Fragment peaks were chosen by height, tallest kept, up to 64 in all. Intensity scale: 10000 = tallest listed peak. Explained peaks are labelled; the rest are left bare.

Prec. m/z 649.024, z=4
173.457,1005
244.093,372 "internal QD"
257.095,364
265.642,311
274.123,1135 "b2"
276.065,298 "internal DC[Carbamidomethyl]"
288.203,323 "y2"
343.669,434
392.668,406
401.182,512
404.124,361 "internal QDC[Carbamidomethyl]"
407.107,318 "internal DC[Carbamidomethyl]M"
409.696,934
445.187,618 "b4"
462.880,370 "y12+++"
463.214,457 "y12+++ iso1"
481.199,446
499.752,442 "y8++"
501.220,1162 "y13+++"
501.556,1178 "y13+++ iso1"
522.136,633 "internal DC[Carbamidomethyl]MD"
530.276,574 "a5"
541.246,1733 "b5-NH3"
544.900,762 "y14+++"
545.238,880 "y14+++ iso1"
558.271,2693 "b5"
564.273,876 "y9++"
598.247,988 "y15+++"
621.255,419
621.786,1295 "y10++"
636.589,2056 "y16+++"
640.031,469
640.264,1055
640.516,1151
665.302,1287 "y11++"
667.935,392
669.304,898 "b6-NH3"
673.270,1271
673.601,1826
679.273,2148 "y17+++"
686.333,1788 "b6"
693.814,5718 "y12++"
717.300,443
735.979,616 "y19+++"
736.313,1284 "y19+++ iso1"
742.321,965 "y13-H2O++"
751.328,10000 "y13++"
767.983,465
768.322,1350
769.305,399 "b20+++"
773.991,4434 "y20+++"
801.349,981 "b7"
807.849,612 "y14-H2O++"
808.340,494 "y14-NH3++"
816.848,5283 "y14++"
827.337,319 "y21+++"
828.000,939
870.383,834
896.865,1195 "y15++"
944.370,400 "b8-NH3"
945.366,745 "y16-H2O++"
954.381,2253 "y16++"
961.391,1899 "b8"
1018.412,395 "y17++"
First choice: LC[Carbamidomethyl]NGIQDC[Carbamidomethyl]MDGSDEGAHC[Carbamidomethyl]RELR - 0.99
Mods: carbamidomethylation on C2, carbamidomethylation on C8 and carbamidomethylation on C18; Explained intensity: 81%; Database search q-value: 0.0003; Neutral mass: 2592.067 Da; Residues whose order the peaks leave open: G15-E20, L21-R22

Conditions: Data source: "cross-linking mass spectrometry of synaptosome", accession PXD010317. The sample comes from Mus musculus. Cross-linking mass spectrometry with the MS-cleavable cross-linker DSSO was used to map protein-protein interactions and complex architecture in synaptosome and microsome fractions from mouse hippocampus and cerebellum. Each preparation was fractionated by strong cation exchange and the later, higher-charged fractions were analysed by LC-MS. Recorded for this sample: run type: fraction series; strain: C57BL/6; material: cerebellum; extract: synaptosome fraction; treatment: DSSO cross-linking; fraction: SCX fraction 19. Peptides were generated by digestion with trypsin. Which instrument and fragmentation? LTQ Orbitrap Elite and CID.